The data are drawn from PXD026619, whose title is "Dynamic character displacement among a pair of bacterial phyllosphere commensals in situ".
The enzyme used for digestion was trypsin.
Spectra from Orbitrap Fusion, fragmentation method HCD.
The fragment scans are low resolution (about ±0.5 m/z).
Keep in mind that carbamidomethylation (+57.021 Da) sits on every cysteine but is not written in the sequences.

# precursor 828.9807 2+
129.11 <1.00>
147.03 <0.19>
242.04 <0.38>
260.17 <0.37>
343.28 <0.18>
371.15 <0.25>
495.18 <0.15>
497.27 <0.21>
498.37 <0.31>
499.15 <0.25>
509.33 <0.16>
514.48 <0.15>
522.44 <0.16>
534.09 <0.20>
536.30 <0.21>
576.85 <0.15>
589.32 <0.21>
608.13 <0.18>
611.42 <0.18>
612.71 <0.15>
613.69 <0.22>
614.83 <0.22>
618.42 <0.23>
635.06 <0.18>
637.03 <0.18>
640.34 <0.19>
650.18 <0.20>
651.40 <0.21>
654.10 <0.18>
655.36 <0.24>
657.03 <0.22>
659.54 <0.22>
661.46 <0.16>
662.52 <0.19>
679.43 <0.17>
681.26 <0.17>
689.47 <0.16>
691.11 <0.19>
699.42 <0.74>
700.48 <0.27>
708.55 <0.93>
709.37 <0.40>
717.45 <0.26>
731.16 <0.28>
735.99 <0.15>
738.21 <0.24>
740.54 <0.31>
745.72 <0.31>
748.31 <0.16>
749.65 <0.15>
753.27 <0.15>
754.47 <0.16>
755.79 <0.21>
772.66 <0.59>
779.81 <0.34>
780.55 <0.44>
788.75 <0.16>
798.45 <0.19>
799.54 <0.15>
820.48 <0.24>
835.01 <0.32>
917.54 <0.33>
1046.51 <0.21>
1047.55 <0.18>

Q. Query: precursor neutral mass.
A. The m/z less the proton mass (1.00728), all multiplied by 2, is 1655.947 Da.

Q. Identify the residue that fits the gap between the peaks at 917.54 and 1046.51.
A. The step is 128.97; glutamate (E) has residue mass 129.04 and matches it.

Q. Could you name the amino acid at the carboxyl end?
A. That is lysine (K).

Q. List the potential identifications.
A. IKKQLEEAGATVELK
Chance of being right: 0.99

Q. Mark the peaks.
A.
- y1, 147.03
- y2, 260.17
- y5, 589.32
- y7, 717.45
- y9, 917.54
- y10, 1046.51
- y13^2, 708.55
- y14^2, 772.66
- b4, 498.37
- b5, 611.42
- b6, 740.54
- y1-H2O, 129.11

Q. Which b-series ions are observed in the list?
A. b4, b5 and b6.